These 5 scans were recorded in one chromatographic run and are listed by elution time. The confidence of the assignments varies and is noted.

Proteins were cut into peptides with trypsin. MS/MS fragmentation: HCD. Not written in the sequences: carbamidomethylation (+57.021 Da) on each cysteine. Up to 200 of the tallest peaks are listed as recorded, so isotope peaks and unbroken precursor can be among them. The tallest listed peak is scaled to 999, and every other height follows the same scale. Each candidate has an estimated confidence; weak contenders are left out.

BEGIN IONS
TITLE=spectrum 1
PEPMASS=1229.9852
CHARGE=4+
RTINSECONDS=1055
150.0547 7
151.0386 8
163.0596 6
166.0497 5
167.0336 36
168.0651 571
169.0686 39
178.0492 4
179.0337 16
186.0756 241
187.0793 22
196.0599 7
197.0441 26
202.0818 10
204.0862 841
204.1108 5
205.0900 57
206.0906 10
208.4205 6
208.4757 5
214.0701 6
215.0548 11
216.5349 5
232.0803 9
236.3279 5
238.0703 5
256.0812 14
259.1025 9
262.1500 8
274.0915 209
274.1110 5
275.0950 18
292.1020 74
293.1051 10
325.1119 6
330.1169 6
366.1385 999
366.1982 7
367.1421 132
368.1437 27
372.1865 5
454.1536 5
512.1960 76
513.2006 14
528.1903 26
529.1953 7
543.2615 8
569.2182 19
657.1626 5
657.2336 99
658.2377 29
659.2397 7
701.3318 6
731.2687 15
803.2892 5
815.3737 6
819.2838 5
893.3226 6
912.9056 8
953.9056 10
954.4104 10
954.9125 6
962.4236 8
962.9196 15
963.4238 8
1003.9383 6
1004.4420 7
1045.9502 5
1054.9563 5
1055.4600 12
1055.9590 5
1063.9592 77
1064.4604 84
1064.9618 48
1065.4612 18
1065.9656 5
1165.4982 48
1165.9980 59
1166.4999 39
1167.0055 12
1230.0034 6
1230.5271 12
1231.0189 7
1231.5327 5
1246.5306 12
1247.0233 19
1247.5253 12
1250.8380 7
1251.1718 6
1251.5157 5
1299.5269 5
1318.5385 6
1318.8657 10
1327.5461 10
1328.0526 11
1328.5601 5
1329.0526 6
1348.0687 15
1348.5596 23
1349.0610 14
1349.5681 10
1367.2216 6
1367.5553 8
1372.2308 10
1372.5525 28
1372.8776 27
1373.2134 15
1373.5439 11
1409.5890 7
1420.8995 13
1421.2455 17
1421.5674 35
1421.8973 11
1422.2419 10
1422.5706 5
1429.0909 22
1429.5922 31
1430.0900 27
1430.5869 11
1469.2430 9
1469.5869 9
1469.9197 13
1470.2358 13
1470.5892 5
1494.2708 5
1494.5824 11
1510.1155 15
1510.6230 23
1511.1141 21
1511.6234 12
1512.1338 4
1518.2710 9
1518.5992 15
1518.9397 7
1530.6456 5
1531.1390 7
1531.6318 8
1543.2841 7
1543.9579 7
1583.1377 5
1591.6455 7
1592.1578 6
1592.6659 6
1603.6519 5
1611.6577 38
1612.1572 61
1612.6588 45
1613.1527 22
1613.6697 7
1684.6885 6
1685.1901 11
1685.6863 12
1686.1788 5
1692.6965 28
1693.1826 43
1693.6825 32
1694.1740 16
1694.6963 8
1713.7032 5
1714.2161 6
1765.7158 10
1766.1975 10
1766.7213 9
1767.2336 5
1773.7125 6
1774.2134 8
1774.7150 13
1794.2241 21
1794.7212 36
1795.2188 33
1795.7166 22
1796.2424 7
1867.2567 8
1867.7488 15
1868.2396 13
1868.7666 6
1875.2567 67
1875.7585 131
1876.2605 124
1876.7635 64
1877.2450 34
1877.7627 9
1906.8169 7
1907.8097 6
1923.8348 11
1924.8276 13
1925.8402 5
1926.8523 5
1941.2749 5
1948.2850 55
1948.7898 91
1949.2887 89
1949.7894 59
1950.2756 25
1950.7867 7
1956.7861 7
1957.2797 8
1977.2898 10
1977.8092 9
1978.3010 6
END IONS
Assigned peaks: no assignments
First choice: unidentified

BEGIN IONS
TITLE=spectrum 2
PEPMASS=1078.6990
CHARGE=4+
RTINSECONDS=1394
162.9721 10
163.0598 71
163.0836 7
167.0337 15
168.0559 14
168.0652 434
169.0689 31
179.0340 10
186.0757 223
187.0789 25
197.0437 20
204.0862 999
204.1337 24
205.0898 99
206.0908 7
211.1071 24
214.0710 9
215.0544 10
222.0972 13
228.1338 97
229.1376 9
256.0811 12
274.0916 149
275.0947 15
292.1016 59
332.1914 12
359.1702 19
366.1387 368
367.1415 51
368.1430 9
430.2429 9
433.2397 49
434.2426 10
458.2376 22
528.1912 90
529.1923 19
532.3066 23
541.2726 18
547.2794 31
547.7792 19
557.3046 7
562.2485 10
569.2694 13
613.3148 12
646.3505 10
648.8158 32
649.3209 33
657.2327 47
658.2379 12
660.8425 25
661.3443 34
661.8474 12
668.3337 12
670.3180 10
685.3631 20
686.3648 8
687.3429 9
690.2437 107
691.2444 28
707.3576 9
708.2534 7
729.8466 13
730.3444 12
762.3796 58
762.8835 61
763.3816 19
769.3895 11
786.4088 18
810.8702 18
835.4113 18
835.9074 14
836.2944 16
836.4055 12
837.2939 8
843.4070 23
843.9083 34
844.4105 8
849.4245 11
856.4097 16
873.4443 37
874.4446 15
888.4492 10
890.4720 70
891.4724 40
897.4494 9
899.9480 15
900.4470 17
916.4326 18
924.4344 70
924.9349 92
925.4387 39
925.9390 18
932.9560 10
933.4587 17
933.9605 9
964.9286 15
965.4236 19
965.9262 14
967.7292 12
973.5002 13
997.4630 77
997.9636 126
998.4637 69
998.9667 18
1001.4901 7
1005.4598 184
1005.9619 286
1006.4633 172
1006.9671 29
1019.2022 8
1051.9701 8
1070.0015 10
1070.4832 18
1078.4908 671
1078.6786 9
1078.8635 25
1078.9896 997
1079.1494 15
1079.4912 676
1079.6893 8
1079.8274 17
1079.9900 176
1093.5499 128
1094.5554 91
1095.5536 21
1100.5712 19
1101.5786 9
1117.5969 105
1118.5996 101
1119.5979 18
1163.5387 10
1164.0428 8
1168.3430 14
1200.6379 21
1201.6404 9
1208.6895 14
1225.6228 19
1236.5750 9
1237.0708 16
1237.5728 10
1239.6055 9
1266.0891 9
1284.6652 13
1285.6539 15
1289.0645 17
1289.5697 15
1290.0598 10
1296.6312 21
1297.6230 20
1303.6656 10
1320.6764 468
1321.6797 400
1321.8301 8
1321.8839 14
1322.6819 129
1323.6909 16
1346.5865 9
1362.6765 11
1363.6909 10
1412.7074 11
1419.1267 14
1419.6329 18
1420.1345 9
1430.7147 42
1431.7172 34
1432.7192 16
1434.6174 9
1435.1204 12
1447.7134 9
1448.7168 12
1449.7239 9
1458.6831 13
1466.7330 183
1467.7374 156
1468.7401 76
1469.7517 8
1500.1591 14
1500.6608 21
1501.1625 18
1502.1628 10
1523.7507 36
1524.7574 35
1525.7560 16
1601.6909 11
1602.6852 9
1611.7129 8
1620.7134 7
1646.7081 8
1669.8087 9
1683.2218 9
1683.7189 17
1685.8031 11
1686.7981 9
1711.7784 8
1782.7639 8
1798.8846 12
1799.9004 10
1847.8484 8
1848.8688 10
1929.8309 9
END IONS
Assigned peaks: 168.07 (HexNAc-2H2O) | 169.07 (HexNAc-2H2O iso1) | 186.08 (HexNAc-H2O) | 187.08 (HexNAc-H2O iso1) | 204.09 (HexNAc) | 204.13 (y2) | 205.09 (HexNAc iso1) | 206.09 (HexNAc iso2) | 211.11 (b2-NH3) | 228.13 (b2) | 229.14 (b2 iso1) | 274.09 (NeuAc-H2O) | 275.09 (NeuAc-H2O iso1) | 292.10 (NeuAc) | 332.19 (y3) | 359.17 (PFN internal) | 366.14 (HexHexNAc) | 367.14 (HexHexNAc iso1) | 368.14 (HexHexNAc iso2) | 433.24 (y4) | 434.24 (y4 iso1) | 458.24 (PFNV internal) | 528.19 (Hex2HexNAc) | 529.19 (Hex2HexNAc iso1) | 532.31 (y5) | 569.27 (b5-NH3) | 657.23 (HexHexNAcNeuAc) | 658.24 (HexHexNAcNeuAc iso1) | 660.84 (Y1^2) | 661.34 (Y1^2 iso1) | 661.85 (Y1^2 iso2) | 668.33 (b6-NH3) | 685.36 (b6) | 686.36 (b6 iso1) | 687.34 (PFNVTQ internal) | 762.38 (Y2^2) | 762.88 (Y2^2 iso1) | 763.38 (Y2^2 iso2) | 769.39 (b7-NH3) | 786.41 (b7) | 835.41 (Y2+Fuc^2) | 835.91 (Y2+Fuc^2 iso1) | 836.41 (Y2+Fuc^2 iso2) | 843.41 (Y3^2) | 843.91 (Y3^2 iso1) | 844.41 (Y3^2 iso2) | 873.44 (y8-NH3) | 874.44 (y8-NH3 iso1) | 890.47 (y8) | 891.47 (y8 iso1) | 924.43 (Y4^2) | 924.93 (Y4^2 iso1) | 925.44 (Y4^2 iso2) | 925.94 (Y4^2 iso3) | 1005.46 (Y5^2) | 1005.96 (Y5^2 iso1) | 1006.46 (Y5^2 iso2) | 1006.97 (Y5^2 iso3) | 1117.60 (Y0) | 1118.60 (Y0 iso1) | 1119.60 (Y0 iso2) | 1320.68 (Y1) | 1321.68 (Y1 iso1) | 1322.68 (Y1 iso2) | 1323.69 (Y1 iso3) | 1466.73 (Y1+Fuc) | 1467.74 (Y1+Fuc iso1) | 1468.74 (Y1+Fuc iso2) | 1469.75 (Y1+Fuc iso3) | 1523.75 (Y2) | 1524.76 (Y2 iso1) | 1525.76 (Y2 iso2) | 1685.80 (Y3) | 1686.80 (Y3 iso1)
First choice: VQPFNVTQGK carrying about 3194 Da of N-glycan of unsettled composition - strong, 90%

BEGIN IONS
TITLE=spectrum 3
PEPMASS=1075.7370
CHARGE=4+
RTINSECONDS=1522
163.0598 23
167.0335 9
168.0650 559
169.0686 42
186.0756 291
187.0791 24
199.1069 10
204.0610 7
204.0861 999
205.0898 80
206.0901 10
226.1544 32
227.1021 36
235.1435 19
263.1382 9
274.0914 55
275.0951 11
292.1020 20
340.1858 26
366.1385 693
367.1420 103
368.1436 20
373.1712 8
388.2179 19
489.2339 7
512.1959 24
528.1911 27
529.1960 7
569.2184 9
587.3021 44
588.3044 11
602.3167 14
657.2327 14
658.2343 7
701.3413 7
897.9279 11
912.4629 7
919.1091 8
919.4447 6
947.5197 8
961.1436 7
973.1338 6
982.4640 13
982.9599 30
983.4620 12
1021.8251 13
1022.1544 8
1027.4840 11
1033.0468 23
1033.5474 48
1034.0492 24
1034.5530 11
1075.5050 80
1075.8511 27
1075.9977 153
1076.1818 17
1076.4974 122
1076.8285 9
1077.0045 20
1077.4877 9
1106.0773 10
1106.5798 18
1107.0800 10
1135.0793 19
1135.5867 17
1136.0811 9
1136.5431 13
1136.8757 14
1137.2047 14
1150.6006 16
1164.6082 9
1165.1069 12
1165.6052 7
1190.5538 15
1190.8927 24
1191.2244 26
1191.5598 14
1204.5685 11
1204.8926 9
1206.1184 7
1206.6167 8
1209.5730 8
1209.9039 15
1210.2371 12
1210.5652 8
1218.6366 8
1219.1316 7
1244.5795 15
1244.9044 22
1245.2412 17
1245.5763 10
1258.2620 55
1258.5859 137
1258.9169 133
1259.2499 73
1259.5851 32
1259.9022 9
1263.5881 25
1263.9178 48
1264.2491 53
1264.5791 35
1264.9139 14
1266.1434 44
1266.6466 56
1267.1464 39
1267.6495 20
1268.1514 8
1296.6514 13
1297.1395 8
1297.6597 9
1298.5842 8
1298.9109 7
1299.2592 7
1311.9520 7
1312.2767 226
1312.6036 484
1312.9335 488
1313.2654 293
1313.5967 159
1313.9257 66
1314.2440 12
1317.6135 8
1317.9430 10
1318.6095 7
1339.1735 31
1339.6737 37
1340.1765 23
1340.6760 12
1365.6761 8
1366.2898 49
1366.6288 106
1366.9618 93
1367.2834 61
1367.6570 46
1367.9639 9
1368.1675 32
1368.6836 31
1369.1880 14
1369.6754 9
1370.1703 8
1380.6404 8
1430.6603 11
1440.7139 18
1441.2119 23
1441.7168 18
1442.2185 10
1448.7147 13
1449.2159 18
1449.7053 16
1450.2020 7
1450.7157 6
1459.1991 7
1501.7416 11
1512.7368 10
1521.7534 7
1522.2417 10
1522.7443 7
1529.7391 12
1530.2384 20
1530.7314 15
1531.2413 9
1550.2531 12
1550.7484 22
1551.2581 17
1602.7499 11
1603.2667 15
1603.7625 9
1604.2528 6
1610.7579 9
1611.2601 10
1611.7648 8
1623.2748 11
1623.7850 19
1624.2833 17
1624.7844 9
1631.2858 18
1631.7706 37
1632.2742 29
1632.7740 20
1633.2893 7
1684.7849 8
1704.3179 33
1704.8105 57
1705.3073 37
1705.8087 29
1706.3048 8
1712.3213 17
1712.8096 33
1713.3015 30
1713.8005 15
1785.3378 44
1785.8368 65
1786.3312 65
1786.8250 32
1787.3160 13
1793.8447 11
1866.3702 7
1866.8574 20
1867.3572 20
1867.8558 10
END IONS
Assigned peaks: 168.07 (HexNAc-2H2O) | 169.07 (HexNAc-2H2O iso1) | 186.08 (HexNAc-H2O) | 187.08 (HexNAc-H2O iso1) | 199.11 (PE-CO internal) | 204.09 (HexNAc) | 205.09 (HexNAc iso1) | 226.15 (PK internal) | 227.10 (PE internal) | 235.14 (a2) | 340.19 (PEL internal) | 366.14 (HexHexNAc) | 367.14 (HexHexNAc iso1) | 368.14 (HexHexNAc iso2) | 373.17 (y3-H2O) | 512.20 (HexHexNAcFuc) | 528.19 (Hex2HexNAc) | 529.20 (Hex2HexNAc iso1) | 587.30 (y5) | 588.30 (y5 iso1) | 602.32 (b5) | 1033.55 (y19^2) | 1034.05 (y19^2 iso1) | 1034.55 (y19^2 iso2) | 1204.57 (y11) | 1266.14 (Y1^2) | 1266.65 (Y1^2 iso1) | 1267.15 (Y1^2 iso2) | 1267.65 (Y1^2 iso3) | 1339.17 (Y1+Fuc^2) | 1339.67 (Y1+Fuc^2 iso1) | 1340.18 (Y1+Fuc^2 iso2) | 1340.68 (Y1+Fuc^2 iso3) | 1440.71 (Y2+Fuc^2) | 1441.21 (Y2+Fuc^2 iso1) | 1441.72 (Y2+Fuc^2 iso2) | 1442.22 (Y2+Fuc^2 iso3) | 1448.71 (Y3^2) | 1449.22 (Y3^2 iso1) | 1449.71 (Y3^2 iso2) | 1450.20 (Y3^2 iso3) | 1501.74 (y14) | 1529.74 (Y4^2) | 1530.24 (Y4^2 iso1) | 1530.73 (Y4^2 iso2) | 1531.24 (Y4^2 iso3)
First choice: VYPELPKPSISSNNSKPVEDK plus an N-glycan near 1972 Da; its composition is open - strong, 90%

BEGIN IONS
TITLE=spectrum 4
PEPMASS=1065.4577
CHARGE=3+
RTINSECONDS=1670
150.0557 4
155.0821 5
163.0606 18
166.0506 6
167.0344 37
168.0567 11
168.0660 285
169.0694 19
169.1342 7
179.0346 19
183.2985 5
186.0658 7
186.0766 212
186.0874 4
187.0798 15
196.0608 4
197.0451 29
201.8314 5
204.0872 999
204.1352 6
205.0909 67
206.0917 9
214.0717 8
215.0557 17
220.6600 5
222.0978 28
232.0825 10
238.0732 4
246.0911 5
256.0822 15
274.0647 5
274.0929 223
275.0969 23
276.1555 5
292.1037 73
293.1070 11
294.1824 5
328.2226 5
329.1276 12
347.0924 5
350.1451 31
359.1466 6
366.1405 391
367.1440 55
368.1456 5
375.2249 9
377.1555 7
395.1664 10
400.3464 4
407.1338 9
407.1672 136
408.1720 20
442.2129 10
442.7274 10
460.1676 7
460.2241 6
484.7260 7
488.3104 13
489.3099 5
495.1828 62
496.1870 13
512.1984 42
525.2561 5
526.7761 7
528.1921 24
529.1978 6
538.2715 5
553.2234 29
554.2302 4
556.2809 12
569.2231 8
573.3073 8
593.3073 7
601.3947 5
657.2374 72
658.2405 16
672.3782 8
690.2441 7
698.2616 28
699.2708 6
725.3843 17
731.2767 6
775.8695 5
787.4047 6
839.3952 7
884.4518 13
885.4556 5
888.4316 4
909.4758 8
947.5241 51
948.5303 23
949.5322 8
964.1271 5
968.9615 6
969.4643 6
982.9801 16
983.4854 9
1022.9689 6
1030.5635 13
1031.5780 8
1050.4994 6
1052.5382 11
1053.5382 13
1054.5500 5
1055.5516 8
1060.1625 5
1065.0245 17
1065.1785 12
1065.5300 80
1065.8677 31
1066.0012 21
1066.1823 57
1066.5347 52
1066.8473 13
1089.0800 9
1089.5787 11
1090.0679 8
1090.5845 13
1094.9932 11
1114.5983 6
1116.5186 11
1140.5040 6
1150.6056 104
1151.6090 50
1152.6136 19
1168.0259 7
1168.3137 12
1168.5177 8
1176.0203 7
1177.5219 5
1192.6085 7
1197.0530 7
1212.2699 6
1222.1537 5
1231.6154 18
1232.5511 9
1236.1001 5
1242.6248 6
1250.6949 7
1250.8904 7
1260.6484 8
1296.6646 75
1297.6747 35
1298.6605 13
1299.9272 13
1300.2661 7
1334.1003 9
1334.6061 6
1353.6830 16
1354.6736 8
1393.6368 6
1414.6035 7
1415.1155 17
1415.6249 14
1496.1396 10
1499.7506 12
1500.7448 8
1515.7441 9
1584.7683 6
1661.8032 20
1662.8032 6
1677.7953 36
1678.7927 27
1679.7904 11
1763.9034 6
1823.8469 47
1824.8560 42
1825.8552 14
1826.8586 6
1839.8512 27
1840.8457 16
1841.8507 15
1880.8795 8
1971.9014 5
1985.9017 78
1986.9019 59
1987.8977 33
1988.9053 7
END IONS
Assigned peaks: no assignments
First choice: not identified

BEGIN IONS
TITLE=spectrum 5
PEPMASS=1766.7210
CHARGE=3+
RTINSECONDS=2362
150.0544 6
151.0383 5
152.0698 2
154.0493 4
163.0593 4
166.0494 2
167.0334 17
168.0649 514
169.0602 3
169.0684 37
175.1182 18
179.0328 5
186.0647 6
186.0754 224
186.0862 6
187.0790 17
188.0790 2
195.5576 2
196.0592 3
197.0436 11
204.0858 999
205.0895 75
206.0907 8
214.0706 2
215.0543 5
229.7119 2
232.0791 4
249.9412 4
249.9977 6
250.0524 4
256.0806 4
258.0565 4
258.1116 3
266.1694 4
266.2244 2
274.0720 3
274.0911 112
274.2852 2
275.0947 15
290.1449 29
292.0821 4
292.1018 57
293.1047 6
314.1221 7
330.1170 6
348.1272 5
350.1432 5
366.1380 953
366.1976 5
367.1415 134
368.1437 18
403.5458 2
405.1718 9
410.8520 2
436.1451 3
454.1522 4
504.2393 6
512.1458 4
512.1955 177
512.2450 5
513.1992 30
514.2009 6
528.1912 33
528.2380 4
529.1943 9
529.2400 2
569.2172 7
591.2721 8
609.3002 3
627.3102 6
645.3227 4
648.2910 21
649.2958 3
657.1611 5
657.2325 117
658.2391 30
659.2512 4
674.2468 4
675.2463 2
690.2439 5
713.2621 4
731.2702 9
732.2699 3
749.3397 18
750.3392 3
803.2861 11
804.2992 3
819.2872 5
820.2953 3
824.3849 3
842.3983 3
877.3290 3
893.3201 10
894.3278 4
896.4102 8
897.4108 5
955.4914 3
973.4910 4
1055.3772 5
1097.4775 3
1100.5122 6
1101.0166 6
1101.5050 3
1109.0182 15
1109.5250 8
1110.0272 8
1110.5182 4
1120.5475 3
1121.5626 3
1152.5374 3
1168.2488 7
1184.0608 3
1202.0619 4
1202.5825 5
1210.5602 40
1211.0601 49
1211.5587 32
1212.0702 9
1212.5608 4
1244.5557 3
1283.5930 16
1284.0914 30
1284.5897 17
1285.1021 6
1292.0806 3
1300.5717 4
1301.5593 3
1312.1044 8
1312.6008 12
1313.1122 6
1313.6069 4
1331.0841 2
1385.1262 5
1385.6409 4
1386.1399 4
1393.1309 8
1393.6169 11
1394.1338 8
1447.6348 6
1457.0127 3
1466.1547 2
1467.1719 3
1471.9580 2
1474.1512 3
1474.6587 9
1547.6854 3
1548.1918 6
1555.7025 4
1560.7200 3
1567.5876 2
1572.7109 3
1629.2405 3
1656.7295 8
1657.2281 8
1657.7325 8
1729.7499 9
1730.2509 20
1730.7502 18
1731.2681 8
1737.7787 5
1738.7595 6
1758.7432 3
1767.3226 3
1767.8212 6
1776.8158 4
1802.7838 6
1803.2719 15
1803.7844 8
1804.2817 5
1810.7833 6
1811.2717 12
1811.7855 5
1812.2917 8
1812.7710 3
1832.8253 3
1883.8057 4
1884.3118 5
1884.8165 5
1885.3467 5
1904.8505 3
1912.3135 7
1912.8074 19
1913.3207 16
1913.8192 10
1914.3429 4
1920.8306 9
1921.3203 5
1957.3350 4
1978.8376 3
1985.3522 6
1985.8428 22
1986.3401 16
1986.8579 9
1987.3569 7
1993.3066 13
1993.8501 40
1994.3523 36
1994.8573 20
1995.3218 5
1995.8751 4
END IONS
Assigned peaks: no assignments
First choice: unknown